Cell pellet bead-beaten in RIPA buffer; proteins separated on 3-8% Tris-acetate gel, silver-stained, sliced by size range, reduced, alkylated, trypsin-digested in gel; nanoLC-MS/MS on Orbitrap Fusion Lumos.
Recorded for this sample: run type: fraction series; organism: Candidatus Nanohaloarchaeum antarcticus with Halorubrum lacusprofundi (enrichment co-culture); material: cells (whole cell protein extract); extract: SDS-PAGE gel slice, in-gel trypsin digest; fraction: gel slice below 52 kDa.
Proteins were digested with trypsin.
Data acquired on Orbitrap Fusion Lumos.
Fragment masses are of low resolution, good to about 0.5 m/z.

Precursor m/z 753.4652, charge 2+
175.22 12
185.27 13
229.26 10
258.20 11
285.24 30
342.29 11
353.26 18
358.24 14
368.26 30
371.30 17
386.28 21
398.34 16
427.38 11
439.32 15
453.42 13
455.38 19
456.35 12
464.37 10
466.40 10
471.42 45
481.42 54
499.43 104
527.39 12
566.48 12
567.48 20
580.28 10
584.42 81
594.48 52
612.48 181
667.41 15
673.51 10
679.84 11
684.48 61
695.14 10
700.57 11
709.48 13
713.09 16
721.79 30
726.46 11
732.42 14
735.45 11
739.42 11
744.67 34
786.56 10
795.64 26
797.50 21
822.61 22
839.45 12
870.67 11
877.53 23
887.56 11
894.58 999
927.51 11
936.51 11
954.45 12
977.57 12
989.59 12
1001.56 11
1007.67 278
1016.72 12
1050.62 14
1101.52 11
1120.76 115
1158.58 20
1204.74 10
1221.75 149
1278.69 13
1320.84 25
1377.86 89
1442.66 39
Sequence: KGVTIIPLPMPLAR
Conf.: very high
Formula: C70H124N18O16S | Mass error: -0.3 ppm | Explained intensity: 78% | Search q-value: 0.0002 | Precursor neutral mass: 1504.916 Da | Order not shown by the fragments: P9-R14
Annotation: 285.24 -> b_3; 368.26 -> b_4-H2O; 386.28 -> b_4; 471.42 -> a_5; 481.42 -> b_5-H2O; 499.43 -> b_5; 584.42 -> a_6; 594.48 -> b_6-H2O; 612.48 -> b_6; 684.48 -> y_6; 744.67 -> p-H2O 2+; 797.50 -> y_7; 822.61 -> b_8; 877.53 -> y_8-NH3; 894.58 -> y_8; 1007.67 -> y_9; 1120.76 -> y_10; 1221.75 -> y_11; 1320.84 -> y_12; 1377.86 -> y_13